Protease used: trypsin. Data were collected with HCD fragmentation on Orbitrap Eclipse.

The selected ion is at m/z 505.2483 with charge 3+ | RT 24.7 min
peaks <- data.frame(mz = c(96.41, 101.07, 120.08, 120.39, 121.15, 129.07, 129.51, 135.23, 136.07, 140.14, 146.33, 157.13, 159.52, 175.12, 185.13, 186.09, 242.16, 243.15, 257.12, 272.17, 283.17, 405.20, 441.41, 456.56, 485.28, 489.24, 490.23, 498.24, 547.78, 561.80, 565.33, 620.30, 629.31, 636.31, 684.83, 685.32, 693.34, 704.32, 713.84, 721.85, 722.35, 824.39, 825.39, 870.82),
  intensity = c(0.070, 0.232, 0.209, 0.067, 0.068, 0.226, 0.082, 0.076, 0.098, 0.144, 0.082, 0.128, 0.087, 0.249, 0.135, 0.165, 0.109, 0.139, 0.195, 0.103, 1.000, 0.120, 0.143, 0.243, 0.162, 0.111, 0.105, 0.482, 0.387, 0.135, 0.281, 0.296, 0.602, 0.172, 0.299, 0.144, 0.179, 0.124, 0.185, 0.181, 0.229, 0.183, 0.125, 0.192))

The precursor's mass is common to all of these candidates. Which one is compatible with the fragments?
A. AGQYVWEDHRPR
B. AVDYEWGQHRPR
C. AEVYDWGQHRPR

Option A: AGQYVWEDHRPR. A count of matched b and y ions gives 12 for A, 5 for B and 5 for C.

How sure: 99%
Annotation: 175.12: y1, 272.17: y2, 565.33: y4, 283.17: y4^2, 405.20: y6^2, 498.24: y7^2, 547.78: y8^2, 629.31: y9^2, 693.34: y10^2, 721.85: y11^2, 129.07: b2, 257.12: b3, 489.24: y7-18^2, 620.30: y9-18^2, 684.83: y10-17^2, 101.07: a2, 186.09: int(GQ), 136.07: immonium Y, 722.35: y11^2 isotope